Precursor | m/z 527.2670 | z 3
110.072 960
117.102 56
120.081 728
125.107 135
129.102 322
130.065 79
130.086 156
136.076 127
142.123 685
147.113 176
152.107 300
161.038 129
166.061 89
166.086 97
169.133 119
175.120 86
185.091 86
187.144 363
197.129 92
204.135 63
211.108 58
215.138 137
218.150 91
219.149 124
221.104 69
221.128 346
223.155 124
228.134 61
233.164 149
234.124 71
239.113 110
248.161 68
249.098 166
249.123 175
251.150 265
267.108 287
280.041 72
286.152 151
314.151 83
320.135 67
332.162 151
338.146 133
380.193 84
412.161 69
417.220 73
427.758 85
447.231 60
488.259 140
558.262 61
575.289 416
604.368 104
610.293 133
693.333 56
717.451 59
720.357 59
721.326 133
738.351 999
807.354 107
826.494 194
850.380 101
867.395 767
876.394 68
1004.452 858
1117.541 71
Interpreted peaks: 417.220: y3, 488.259: y4, 575.289: y5, 738.351: y6, 867.395: y7, 1004.452: y8, 1117.541: y9, 215.138: b2, 286.152: y2-NH3, 558.262: y5-NH3, 721.326: y6-NH3, 197.129: b2-H2O, 187.144: a2, 221.128: int TF-CO, 223.155: int IH-CO, 239.113: int HE-CO, 249.098: int HE-H2O, 249.123: int TF, 251.150: int IH, 267.108: int HE, 380.193: int IHE, 110.072: imm(H), 120.081: imm(F), 136.076: imm(Y)
Leading candidate: LTTFIHEYSANRQ
ID confidence: 0.99
Mods: none | Molecular formula: C70H106N20O22 | Calculated monoisotopic mass: 1578.7791 Da | Matched intensity: 61% | Cleavages seen: 8 of 12 | Organism: Priestia megaterium | Residues whose order the peaks leave open: L1-T2, T3-F4, N11-Q13

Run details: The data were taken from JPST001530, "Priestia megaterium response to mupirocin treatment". The biological source of the sample is Priestia megaterium NBRC 15308 = ATCC 14581. Sample conditions: strain: NBRC 15308 (ATCC 14581). Proteins were digested with trypsin. The measurements were made on Q Exactive.